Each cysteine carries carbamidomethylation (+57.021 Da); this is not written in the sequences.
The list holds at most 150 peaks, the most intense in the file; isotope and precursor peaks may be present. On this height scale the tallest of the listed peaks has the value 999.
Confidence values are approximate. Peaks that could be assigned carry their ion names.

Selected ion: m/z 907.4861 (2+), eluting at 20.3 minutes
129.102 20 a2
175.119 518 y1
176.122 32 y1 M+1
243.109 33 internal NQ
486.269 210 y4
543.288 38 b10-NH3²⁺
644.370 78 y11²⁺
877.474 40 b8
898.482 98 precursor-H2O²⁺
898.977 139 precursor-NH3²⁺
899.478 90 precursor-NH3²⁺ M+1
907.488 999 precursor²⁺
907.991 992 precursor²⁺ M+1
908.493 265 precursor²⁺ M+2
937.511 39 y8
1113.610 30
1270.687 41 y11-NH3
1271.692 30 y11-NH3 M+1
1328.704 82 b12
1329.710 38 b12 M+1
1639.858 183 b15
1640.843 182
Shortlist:
  GVNQQPPRPKPEPVDR (prob. 0.90)
Theoretical neutral mass: 1812.9595 Da | Mass error: -1.0 ppm | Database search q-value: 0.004 | Neutral mass: 1812.958 Da

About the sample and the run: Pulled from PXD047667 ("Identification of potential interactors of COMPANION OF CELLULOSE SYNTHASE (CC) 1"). Sampled organism(s): Arabidopsis thaliana. Experimental condition: material: seedlings; time: 10 days growth; medium: liquid half-strength Murashige and Skoog with 1% sucrose; extract: microsomal fraction, anti-GFP immunoprecipitation. Enzyme used for proteolysis: trypsin. Instrument and fragmentation method: Q Exactive HF, HCD.